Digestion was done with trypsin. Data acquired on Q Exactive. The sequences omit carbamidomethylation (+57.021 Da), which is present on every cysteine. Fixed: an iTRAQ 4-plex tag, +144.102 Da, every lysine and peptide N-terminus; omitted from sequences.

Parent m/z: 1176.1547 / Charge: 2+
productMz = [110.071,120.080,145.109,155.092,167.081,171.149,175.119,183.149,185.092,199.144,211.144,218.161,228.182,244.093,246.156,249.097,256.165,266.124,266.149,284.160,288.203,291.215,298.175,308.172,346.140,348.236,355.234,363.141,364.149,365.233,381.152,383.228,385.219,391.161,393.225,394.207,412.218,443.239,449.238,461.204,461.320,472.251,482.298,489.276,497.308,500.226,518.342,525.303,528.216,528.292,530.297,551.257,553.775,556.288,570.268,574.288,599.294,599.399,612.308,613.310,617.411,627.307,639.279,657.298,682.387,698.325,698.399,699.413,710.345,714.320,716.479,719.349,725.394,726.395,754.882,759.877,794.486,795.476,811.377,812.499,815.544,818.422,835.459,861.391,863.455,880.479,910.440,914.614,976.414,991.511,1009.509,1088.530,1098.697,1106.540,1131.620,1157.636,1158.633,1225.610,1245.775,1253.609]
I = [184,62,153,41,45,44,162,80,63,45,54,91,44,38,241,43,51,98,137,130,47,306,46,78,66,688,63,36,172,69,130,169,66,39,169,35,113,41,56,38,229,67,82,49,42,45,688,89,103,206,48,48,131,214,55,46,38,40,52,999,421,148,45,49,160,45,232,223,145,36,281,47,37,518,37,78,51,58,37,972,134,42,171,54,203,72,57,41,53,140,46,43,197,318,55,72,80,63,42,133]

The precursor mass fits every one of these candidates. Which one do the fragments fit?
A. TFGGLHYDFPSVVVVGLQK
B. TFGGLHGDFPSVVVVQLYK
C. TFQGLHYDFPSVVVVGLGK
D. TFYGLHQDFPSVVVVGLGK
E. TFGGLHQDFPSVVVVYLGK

Pick D, TFYGLHQDFPSVVVVGLGK. The b and y ions that match come to 3 for A, 4 for B, 18 for C, 22 for D and 6 for E.

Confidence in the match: firm, 99%
Marked peaks: 110.071: immonium H, 120.080: immonium F, 145.109: cleaved tag, 167.081: internal PS-H2O, 171.149: internal VV-CO, 185.092: internal PS, 199.144: internal VV, 218.161: a1, 244.093: internal QD, 246.156: b1, 256.165: internal VVG, 266.124: internal HQ, 266.149: internal PSV-H2O, 284.160: internal PSV, 291.215: y1, 308.172: internal GLH, 348.236: y2, 355.234: internal VVVG, 365.233: a2, 381.152: internal HQD, 383.228: internal PSVV, 391.161: internal QDF, 393.225: b2, 461.320: y3, 482.298: internal PSVVV, 518.342: y4, 528.216: internal HQDF, 528.292: a3, 556.288: b3, 613.310: b4, 617.411: y5, 627.307: b9(2+), 698.399: a5, 710.345: b11-H2O(2+), 716.479: y6, 719.349: b11(2+), 726.395: b5, 759.877: b12-H2O(2+), 815.544: y7, 818.422: b13(2+), 835.459: a6, 863.455: b6, 914.614: y8, 991.511: b7, 1088.530: b8-H2O, 1098.697: y10, 1106.540: b8, 1225.610: a9, 1245.775: y11, 1253.609: b9